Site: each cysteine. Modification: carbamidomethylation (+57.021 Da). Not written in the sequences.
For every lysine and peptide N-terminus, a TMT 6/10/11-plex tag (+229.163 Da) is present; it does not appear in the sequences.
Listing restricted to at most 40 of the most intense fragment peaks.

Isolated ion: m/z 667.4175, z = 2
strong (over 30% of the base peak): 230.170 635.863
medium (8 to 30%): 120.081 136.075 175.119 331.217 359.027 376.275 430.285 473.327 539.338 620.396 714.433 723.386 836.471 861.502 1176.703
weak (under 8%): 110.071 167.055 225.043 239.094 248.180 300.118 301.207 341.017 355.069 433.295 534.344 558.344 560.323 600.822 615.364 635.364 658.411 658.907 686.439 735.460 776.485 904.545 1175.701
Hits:
#1 LSQRFPK (high)
Modifications: only the fixed ones
Explained intensity: 32%
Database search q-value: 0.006
From protein: Albumin (ALB, P02768)
Protein positions: 243-249
Organism: Homo sapiens
Observed mass: 1332.820 Da
Order not fixed by the main ion series: L1-S2
Peak assignments: 230.170 tag ion, 473.327 y2, 376.275 y1, 620.396 y3, 120.081 imm. F, 861.502 b5, 430.285 b2, 558.344 b3, 658.907 p-NH3 2+, 658.411 p-H2O 2+, 904.545 y5

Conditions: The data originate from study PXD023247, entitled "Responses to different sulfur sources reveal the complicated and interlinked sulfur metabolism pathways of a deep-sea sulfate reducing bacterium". The sample analysed here came from Oceanidesulfovibrio marinus. Enzyme used for proteolysis: trypsin. Setup: Q Exactive Plus, HCD.